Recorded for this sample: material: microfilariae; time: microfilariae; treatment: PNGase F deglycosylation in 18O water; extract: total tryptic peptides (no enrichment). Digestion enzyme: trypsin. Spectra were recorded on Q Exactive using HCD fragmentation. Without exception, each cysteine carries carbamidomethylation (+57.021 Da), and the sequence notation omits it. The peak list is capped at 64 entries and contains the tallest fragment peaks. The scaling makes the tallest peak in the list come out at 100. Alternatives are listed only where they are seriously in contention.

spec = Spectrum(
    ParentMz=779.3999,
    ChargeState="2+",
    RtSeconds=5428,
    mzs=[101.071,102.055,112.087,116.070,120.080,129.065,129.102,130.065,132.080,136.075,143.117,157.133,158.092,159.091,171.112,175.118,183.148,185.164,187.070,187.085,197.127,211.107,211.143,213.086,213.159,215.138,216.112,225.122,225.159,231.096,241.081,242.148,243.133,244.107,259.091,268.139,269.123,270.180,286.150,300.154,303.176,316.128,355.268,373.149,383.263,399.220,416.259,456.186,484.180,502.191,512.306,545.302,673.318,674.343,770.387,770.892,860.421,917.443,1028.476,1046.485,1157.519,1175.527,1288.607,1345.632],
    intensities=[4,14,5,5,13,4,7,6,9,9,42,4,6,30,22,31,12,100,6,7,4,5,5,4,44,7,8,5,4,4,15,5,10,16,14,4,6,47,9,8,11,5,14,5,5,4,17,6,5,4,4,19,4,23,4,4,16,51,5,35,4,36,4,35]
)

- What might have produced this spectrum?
  LVGLEEGWEELQR
Estimated probability: 99%

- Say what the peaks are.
  101.071 imm. Q
102.055 imm. E
112.087 imm. R-NH3
143.117 int(GL-CO)
158.092 y1-NH3
159.091 imm. W
171.112 int(GL)
175.118 y1
185.164 a2
187.070 int(EG)
213.159 b2
215.138 int(LE-CO)
216.112 int(GW-CO)
225.122 int(LE-H2O)
231.096 int(EE-CO)
241.081 int(EE-H2O)
242.148 int(LQ)
243.133 int(LE)
244.107 int(GW)
259.091 int(EE)
270.180 b3
286.150 y2-NH3
300.154 int(GLE)
303.176 y2
316.128 int(WE)
355.268 a4
373.149 int(EGW)
383.263 b4
399.220 int(VGLE)
416.259 y3
502.191 int(EEGW)
512.306 b5
545.302 y4
673.318 y11++
674.343 y5
770.387 precursor-H2O++
770.892 precursor-H2O++ isotope
860.421 y6
917.443 y7
1028.476 y8-H2O
1046.485 y8
1157.519 y9-H2O
1175.527 y9
1288.607 y10
1345.632 y11

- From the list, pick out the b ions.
  b2, b3, b4 and b5.

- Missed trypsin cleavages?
  Count: 0.